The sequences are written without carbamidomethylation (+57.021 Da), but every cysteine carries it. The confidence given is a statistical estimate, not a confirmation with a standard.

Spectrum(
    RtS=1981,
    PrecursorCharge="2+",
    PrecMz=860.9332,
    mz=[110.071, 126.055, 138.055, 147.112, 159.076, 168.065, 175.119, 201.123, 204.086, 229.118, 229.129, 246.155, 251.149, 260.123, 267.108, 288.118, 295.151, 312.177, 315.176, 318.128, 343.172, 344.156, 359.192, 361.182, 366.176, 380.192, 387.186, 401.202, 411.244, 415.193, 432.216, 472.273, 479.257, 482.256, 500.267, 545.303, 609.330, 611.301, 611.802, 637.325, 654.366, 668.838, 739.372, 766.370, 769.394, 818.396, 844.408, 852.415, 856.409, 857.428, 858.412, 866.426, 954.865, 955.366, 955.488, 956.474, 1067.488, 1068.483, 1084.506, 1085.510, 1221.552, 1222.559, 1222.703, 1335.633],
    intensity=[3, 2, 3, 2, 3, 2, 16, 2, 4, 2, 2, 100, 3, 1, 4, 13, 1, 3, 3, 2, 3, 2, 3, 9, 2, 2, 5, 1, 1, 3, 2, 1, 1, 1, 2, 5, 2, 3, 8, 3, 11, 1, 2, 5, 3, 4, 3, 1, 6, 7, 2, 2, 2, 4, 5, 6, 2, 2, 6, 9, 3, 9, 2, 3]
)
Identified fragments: {"175.119": "y1 +R", "312.177": "y2 +H", "411.244": "y3 +V", "654.366": "y6 +GSV", "769.394": "y7 +N[Deamidated]", "955.488": "y9 +VS", "611.301": "y11++ +HE", "159.076": "b2 +TG", "288.118": "b3 +E", "387.186": "b4 +V", "500.267": "b5 +L", "637.325": "b6 +H", "766.370": "b7 +E", "1067.488": "b10 +VSN[Deamidated]", "295.151": "y2-NH3", "482.256": "b5-H2O", "260.123": "a3", "359.192": "a4", "472.273": "a5", "609.330": "a6", "852.415": "prec-NH3++", "366.176": "int(HEV)", "380.192": "int(LHE)", "479.257": "int(EVLH)", "110.071": "immonium H", "1068.483": "b10 M+1"}
First choice: TGEVLHEVSN[Deamidated]GSVVHR (prob. 99%)
Modified residues: deamidation on N10
Calculated monoisotopic mass: 1719.8540 Da
Precursor error: -1.3 ppm
Intensity explained: 30%
Bonds covered: 11 of 15
From protein: Zinc finger MYM-type protein 3 (ZMYM3, Q14202)
Location: 415-430
Protein's organism: Homo sapiens
Observed mass: 1719.852 Da

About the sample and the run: Species sampled: Homo sapiens. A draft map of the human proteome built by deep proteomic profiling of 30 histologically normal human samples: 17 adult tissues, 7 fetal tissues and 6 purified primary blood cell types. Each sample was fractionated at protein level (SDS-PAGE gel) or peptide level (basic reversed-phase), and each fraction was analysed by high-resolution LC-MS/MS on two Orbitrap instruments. Conditions of this sample: clinical group: histologically normal; time: adult; material: CD8+ T cells; extract: basic reversed-phase peptide fractionation; method: basic reversed-phase fractionation, LTQ Orbitrap Elite; fraction: 22. Digest: trypsin. Which fragmentation method? HCD.